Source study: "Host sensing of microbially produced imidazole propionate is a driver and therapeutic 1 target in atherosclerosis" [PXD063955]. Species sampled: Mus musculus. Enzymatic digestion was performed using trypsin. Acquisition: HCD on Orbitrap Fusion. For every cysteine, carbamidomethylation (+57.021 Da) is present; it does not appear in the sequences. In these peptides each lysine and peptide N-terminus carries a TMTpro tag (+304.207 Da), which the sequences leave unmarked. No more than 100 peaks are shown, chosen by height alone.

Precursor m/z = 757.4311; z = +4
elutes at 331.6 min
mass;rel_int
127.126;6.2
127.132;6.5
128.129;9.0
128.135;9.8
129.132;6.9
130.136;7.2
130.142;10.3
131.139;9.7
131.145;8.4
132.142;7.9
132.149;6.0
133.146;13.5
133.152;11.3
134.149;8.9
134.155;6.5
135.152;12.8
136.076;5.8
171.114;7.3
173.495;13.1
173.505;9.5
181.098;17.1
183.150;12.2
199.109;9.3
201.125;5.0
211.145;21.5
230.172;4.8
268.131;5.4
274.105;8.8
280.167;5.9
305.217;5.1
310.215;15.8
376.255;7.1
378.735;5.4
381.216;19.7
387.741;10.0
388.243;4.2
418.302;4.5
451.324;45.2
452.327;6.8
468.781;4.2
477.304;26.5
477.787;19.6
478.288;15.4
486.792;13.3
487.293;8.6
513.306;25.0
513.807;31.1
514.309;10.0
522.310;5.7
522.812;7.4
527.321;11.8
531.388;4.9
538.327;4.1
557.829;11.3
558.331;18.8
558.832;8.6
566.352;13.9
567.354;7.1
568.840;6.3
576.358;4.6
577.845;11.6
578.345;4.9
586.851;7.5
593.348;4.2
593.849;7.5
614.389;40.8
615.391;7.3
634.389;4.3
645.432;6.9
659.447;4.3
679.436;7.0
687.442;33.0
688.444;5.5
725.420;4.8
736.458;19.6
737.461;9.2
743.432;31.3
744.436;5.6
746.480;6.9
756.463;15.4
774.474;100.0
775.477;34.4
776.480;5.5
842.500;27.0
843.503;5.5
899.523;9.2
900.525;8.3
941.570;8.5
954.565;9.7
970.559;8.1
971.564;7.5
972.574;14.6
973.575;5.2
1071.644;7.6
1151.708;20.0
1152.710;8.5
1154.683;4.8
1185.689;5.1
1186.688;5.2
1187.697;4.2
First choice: ATPLSPTVTLSMSADVPLVVEYK [99%]
Calculated mass: 3025.6907 Da | Matched intensity: 62% | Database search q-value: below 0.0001 | Source protein: Proliferating cell nuclear antigen (Pcna, P17918)
Fragment annotation: 774.474 (b5) | 451.324 (y1) | 614.389 (y2) | 775.477 (b5 13C) | 687.442 (b4) | 743.432 (y3) | 842.500 (y4) | 477.304 (b2) | 211.145 (int(PL)) | 1151.708 (y7) | 181.098 (int(TP-18)) | 310.215 (int(VPL)) | 972.574 (b7) | 133.146 (tag reporter) | 135.152 (tag reporter) | 183.150 (int(PL-28)) | 133.152 (tag reporter) | 130.142 (tag reporter) | 128.135 (tag reporter) | 954.565 (b7-18) | 131.139 (tag reporter) | 199.109 (int(TP)) | 128.129 (tag reporter) | 134.149 (tag reporter) | 274.105 (int(SAD)) | 1152.710 (y7 13C) | 941.570 (y5) | 131.145 (tag reporter) | 132.142 (tag reporter) | 1071.644 (b8) | 615.391 (y2 13C) | 171.114 (int(TP-28)) | 130.136 (tag reporter) | 376.255 (b1) | 746.480 (a5) | 129.132 (tag reporter) | 452.327 (y1 13C) | 134.155 (tag reporter) | 127.132 (tag reporter) | 127.126 (tag reporter) | 132.149 (tag reporter) | 136.076 (immonium Y) | 744.436 (y3 13C) | 776.480 (b5 13C2) | 843.503 (y4 13C) | 688.444 (b4 13C) | 973.575 (b7 13C) | 305.217 (cleaved tag) | 201.125 (int(LS)) | 1154.683 (b9-18) | 725.420 (y3-18) | 576.358 (y7(2+)) | 659.447 (a4) | 538.327 (int(PLVVE))